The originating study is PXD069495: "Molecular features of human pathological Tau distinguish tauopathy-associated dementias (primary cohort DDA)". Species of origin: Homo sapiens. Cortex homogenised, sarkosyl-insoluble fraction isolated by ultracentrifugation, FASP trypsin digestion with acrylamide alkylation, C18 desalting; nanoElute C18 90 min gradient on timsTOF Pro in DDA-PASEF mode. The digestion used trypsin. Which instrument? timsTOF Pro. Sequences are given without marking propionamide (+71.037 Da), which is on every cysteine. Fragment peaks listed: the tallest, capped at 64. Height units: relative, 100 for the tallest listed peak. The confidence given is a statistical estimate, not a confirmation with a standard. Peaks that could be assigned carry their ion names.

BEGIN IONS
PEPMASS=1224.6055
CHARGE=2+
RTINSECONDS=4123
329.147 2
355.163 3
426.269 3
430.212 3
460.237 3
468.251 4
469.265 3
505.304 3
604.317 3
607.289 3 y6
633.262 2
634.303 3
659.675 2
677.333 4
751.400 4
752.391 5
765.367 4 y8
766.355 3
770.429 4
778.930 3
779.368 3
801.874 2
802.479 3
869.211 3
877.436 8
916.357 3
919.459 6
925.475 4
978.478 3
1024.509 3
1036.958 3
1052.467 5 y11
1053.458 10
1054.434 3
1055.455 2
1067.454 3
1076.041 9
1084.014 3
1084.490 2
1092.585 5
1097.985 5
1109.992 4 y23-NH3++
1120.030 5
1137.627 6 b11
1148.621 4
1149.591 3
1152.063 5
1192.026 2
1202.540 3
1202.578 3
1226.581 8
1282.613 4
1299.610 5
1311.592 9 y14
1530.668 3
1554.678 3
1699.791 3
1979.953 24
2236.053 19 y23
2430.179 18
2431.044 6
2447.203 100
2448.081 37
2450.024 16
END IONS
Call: VIPAADLSEQISTAGTEASGTGNMK (60%); or anything else (40%)